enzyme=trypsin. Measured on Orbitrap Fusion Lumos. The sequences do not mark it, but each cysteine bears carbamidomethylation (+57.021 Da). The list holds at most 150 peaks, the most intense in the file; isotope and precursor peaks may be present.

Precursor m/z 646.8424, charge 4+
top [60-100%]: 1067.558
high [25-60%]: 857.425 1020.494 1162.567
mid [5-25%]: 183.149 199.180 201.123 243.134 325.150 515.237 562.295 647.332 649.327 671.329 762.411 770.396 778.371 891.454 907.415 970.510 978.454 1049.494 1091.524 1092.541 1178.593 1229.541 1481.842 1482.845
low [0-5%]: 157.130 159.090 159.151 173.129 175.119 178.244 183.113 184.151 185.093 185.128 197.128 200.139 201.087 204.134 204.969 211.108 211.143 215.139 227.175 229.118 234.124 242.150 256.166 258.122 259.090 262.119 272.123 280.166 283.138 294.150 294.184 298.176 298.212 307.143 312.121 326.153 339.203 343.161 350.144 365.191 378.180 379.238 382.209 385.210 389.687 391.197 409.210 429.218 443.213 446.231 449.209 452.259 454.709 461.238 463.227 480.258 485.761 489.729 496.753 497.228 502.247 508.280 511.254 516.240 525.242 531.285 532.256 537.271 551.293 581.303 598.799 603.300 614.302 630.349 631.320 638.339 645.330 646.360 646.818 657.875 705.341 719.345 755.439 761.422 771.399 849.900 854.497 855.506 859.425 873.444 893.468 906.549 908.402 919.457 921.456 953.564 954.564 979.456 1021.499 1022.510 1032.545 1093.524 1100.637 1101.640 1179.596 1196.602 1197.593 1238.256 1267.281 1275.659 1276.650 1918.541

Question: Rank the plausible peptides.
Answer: LPDHVSLEEAALLEPLSVGVHACK [almost certain]

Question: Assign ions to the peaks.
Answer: internal SL-CO = 173.129 | internal SL-H2O = 183.113 | a2 = 183.149 | a2 13C = 184.151 | internal AL = 185.128 | internal LL-CO = 199.180 | internal EA = 201.087 | internal SL = 201.123 | b2 = 211.143 | internal LE-CO = 215.139 | internal LL = 227.175 | internal LE = 243.134 | internal AAL = 256.166 | y4^2 = 258.122 | internal EE = 259.090 | internal EAA = 272.123 | a3 = 298.176 | internal ALL = 298.212 | y2 = 307.143 | internal PDH = 350.144 | internal GVHA = 365.191 | y3 = 378.180 | y8^2 = 429.218 | internal LEEA = 443.213 | b8^2 = 446.231 | b4 = 463.227 | y9^2 = 485.761 | y4-H2O = 497.228 | y4 = 515.237 | y4 13C = 516.240 | b10-H2O^2 = 537.271 | b5 = 562.295 | y11^2 = 598.799 | y5 = 614.302 | b6-H2O = 631.320 | b6 = 649.327 | y6 = 671.329 | b7 = 762.411 | y7 = 770.396 | y7 13C = 771.399 | y8 = 857.425 | b8-H2O = 873.444 | b8 = 891.454 | y9 = 970.510 | b9 = 1020.494 | b9 13C = 1021.499 | y10 = 1067.558 | b10 = 1091.524 | b11 = 1162.567 | y11-H2O = 1178.593 | y11-H2O 13C = 1179.596 | y11 = 1196.602 | b12 = 1275.659
Further peaks fit a co-eluting peptide: EVNLPAGGVFVVAHSLVTK (3+), giving b2 = 229.118 | b3 = 343.161 | y7 = 755.439 | y10 = 1100.637 | y15 = 1481.842